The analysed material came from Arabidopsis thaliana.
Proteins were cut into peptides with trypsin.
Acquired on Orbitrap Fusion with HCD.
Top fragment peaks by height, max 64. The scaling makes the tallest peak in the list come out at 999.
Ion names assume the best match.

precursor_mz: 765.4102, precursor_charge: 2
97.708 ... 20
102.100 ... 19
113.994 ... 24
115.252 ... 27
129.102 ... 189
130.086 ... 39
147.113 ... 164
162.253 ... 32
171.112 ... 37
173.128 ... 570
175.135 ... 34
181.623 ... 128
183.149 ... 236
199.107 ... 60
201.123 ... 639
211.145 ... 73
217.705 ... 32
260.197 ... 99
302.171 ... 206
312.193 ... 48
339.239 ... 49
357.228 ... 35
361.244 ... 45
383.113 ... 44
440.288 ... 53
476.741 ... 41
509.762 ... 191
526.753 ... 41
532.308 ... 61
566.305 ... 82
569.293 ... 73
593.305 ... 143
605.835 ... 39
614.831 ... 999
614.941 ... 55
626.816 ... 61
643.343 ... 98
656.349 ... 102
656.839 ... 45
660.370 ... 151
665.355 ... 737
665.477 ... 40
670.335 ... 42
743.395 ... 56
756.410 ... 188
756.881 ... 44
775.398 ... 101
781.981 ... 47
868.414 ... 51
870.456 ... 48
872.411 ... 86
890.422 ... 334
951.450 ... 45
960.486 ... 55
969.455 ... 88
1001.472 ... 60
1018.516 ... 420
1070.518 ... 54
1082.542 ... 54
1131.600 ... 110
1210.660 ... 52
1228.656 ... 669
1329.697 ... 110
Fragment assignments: y1+ +K 147.11; y2+ +I 260.20; y3+ +T 361.24; y5+ +GN 532.31; y6+ +Q 660.37; y7+ +D 775.40; y8+ +D 890.42; y9+ +K 1018.52; y9++ 509.76; y10+ +I 1131.60; y10++ 566.31; y11+ +P 1228.66; y11++ 614.83; y12+ +T 1329.70; y12++ 665.36; b2+ +TV 201.12; b3+ +T 302.17; b8+ 870.46; y1-H2O+ 129.10; y1-NH3+ 130.09; y6-NH3+ 643.34; y8-H2O+ 872.41; y12-H2O++ 656.35; y12-NH3++ 656.84; b12-H2O++ 626.82; a2+ 173.13; parent-H2O++ 756.41; internal-TP-CO 171.11; internal-PI-CO 183.15; internal-TP 199.11; internal-PI 211.15; internal-TPI 312.19; internal-PIK 339.24; internal-TPIK 440.29; internal-PIKDD 569.29
Shortlist: {"TVTPIKDDQGNTIK": 0.99}
Monoisotopic mass: 1528.8097 Da | Precursor error: -2.5 ppm | Backbone bonds with an ion: 11 of 13 | Specificity: one end was not made by the enzyme